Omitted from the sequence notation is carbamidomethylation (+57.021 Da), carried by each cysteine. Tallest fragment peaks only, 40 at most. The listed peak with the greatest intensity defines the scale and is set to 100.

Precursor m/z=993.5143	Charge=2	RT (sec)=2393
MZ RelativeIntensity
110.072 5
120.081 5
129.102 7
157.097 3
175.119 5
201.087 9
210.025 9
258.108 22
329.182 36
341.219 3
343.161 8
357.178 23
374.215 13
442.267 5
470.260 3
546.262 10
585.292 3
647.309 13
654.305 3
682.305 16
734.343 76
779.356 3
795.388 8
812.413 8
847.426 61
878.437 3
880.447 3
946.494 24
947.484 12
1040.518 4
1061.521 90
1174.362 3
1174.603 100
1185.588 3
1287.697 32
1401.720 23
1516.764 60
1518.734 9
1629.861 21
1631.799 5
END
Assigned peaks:
129.102: int GV-28
157.097: int GV
175.119: y1
201.087: b2
258.108: b3
329.182: a4
341.219: int NLL
343.161: int IDN
357.178: b4
374.215: y3
442.267: a5
470.260: b5
546.262: y5
585.292: b6
647.309: y6
682.305: b7-17
734.343: y7
795.388: b8-17
812.413: b8
847.426: y8
946.494: y9
1040.518: b10
1061.521: y10
1174.603: y11
1287.697: y12
1401.720: y13
1516.764: y14
1629.861: y15
Best hit: AEGVIDNLLDVISTGDQAR
Match confidence: 99%
Mods: none
Formula: C83H140N24O32
Calculated mass: 1985.0065 Da
Mass error: +3.8 ppm
Matched intensity: 92%
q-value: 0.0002
Protein: Uncharacterized protein (ACA1_164670, L8GRR4)
Location: 44-62
Species: Acanthamoeba castellanii
Observed mass: 1985.014 Da
Stretches of unproven order: A1-E2, G15-D16, Q17-A18

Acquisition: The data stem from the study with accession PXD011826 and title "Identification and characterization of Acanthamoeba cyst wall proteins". The biological source of the sample is Acanthamoeba castellanii str. Neff. Experimental condition: strain: Neff; material: purified mature cyst walls. Cleavage enzyme: trypsin.